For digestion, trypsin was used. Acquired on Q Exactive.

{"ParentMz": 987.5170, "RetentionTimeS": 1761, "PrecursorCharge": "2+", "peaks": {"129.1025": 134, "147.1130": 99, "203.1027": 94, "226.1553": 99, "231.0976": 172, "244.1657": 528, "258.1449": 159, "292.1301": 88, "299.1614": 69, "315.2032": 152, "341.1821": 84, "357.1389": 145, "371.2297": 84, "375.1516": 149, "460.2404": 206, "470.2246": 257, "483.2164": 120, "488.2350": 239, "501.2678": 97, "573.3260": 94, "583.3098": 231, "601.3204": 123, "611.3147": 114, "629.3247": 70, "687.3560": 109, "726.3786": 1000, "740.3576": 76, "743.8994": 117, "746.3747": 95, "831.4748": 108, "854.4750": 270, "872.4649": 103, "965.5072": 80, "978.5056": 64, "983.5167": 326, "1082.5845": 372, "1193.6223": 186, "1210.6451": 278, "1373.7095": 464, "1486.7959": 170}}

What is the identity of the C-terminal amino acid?
Lysine, K.

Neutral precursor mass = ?
The value is 1973.019 Da, the product of (m/z − 1.00728) and 2.

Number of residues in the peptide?
Number of residues: 19.

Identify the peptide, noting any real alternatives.
TESGLLYQVEKPGAGEAPK (prob. 99%)

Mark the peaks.
- y1, 147.11
- y2, 244.17
- y3, 315.20
- y5, 501.27
- y7, 629.32
- y8, 726.38
- y9, 854.48
- y10, 983.52
- y11, 1082.58
- y12, 1210.65
- y13, 1373.71
- y13++, 687.36
- y14, 1486.80
- y14++, 743.90
- y17++, 872.46
- b2, 231.10
- b4, 375.15
- b5, 488.24
- b6, 601.32
- y1-H2O, 129.10
- y2-H2O, 226.16
- y7-H2O, 611.31
- y10-H2O, 965.51
- y12-NH3, 1193.62
- b4-H2O, 357.14
- b5-H2O, 470.22
- b6-H2O, 583.31
- b7-H2O, 746.37
- a2, 203.10
- a5, 460.24
- a6, 573.33
- parent-H2O++, 978.51
- int(EK), 258.14
- int(YQ), 292.13
- int(SGLL), 371.23
- int(PGAGEA), 483.22

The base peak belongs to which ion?
At m/z 726.3786: y8, corresponding to the last 8 residues (PGAGEAPK), charge 1+.

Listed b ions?
b2, b4, b5 and b6.

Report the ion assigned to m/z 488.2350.
The m/z 488.2350 peak is b5, meaning the first 5 residues (TESGL), charge 1+.